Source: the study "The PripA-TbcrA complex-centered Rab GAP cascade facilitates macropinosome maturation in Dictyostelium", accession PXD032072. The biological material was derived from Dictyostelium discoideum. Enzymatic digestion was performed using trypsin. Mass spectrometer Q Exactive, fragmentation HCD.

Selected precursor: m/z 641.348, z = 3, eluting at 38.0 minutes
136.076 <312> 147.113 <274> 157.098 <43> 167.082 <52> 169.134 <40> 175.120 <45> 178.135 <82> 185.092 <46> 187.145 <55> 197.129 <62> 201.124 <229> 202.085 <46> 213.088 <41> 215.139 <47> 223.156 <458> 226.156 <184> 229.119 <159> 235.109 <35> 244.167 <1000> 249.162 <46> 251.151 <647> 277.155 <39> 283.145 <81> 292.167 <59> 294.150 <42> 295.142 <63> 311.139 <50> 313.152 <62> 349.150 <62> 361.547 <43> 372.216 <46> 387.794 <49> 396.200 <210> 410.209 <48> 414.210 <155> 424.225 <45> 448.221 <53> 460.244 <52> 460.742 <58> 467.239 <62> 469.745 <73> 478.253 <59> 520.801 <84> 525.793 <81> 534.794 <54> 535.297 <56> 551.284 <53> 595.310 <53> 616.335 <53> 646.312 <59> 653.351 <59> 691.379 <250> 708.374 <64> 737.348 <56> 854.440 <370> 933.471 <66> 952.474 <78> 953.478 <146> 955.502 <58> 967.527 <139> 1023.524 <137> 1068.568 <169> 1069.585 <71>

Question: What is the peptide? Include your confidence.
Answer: HLYKPSQTLYFSNVPK
Assignment confidence: 99%

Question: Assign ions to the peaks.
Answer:
immonium Y: 136.08
y1: 147.11
internal PS-CO: 157.10
internal PS-H2O: 167.08
internal VP-CO: 169.13
internal PS: 185.09
internal TL-CO: 187.15
internal VP: 197.13
internal TL: 215.14
a2: 223.16
y2-H2O: 226.16
internal FS: 235.11
y2: 244.17
internal LY-CO: 249.16
b2: 251.15
internal LY: 277.16
internal YF-CO: 283.15
internal YK: 292.17
internal PSQ-H2O: 295.14
internal YF: 311.14
internal PSQ: 313.15
internal FSN: 349.15
b3-H2O: 396.20
b3: 414.21
internal LYF: 424.23
internal FSNV: 448.22
b8-NH3++: 469.75
b8++: 478.25
b9-H2O++: 525.79
b9++: 534.79
b9++ M+1: 535.30
b10++: 616.34
y6: 691.38
b6-H2O: 708.37
b7: 854.44
b8: 955.50
y8: 967.53
b9: 1068.57

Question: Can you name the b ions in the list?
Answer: b2, b3, b7, b8, b9 and b10.

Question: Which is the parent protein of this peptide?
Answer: RRM domain-containing protein (DDB_G0275365, Q553T2), residues 481 to 496.

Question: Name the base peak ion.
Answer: m/z 244.167, ion y2, the last 2 residues (PK), charge 1+.

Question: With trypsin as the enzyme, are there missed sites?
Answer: No missed sites.